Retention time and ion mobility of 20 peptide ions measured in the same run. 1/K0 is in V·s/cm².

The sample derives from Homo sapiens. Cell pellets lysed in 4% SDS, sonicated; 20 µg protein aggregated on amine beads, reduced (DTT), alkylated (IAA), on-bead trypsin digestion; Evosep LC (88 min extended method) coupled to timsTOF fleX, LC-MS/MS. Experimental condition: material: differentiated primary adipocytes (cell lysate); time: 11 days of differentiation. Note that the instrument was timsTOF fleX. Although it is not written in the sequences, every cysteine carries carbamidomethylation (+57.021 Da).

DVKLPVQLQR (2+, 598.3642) RT 29.4 min; 1/K0 = 0.879
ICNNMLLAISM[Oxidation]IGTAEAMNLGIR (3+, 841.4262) RT 80.4 min; 1/K0 = 1.062
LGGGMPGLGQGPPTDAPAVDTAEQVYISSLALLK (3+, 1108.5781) RT 80.2 min; 1/K0 = 1.206
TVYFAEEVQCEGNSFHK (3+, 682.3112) RT 35.5 min; 1/K0 = 0.886
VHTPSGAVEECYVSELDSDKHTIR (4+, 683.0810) RT 29.2 min; 1/K0 = 0.909
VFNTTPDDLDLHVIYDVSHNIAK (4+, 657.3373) RT 63.6 min; 1/K0 = 0.878
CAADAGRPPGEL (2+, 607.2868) RT 10.1 min; 1/K0 = 0.869
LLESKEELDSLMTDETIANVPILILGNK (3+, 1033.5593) RT 79.4 min; 1/K0 = 1.051
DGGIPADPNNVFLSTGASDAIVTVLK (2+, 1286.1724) RT 78.2 min; 1/K0 = 1.354
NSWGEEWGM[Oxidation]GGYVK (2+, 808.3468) RT 37.9 min; 1/K0 = 1.000
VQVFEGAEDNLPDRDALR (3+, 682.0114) RT 34.5 min; 1/K0 = 0.894
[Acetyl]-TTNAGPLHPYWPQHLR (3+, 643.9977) RT 39.6 min; 1/K0 = 0.854
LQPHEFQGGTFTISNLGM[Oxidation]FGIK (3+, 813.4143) RT 59.7 min; 1/K0 = 0.932
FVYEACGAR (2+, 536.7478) RT 11.5 min; 1/K0 = 0.831
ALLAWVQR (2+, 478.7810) RT 43.6 min; 1/K0 = 0.817
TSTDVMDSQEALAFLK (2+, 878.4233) RT 57.8 min; 1/K0 = 1.066
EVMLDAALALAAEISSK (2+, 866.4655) RT 80.4 min; 1/K0 = 1.081
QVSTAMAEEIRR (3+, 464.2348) RT 14.0 min; 1/K0 = 0.785
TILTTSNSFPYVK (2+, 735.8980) RT 44.2 min; 1/K0 = 0.985
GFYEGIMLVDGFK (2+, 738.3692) RT 68.9 min; 1/K0 = 0.976